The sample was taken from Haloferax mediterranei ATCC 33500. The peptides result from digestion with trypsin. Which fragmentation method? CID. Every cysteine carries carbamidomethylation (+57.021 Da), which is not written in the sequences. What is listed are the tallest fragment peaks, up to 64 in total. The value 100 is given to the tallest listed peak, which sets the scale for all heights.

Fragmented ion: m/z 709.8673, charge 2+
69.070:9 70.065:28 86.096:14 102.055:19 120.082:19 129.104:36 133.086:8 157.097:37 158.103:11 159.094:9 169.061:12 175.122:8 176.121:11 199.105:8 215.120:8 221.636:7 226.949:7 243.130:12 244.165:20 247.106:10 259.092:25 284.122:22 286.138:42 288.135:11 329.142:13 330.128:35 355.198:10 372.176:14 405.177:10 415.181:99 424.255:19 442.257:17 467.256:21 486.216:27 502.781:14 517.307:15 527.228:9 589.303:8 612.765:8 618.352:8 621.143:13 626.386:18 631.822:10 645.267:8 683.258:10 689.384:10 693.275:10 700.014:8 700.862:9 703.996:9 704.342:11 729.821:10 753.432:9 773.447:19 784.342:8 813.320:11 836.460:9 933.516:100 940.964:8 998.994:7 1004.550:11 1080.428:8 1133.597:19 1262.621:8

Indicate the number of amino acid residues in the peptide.
12 residues.

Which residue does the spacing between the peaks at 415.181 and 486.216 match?
With a residue mass of 71.037, alanine (A) matches the gap of 71.035.

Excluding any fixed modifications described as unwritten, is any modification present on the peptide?
Yes, this peptide carries carbamylation on the N-terminus.

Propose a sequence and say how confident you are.
(carb)-IEEAPFATLTQR
Match confidence: 0.90
Other possibilities: none in contention

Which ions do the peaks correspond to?
P immonium (70.07), L/I immonium (86.10), E immonium (102.06), F immonium (120.08), a1 (129.10), b1 (157.10), b1 13C (158.10), y1 (175.12), int. EE (259.09), b2 (286.14), int. EEA (330.13), b3 (415.18), y8 2+ (467.26), b4 (486.22), y9 2+ (502.78), y4 (517.31), y5 (618.35), y11 2+ (631.82), y6 (689.38), precursor-H2O 2+ (700.86), y7 (836.46), y8 (933.52), y9 (1004.55), y10 (1133.60), y11 (1262.62)

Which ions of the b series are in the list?
b1, b2, b3 and b4.

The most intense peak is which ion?
The peak at m/z 933.516 comes from y8, that is, the last 8 residues (PFATLTQR), charge 1+.

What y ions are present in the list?
y1, y4, y5, y6, y7, y8, y9, y10 and y11.

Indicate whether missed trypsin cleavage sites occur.
No.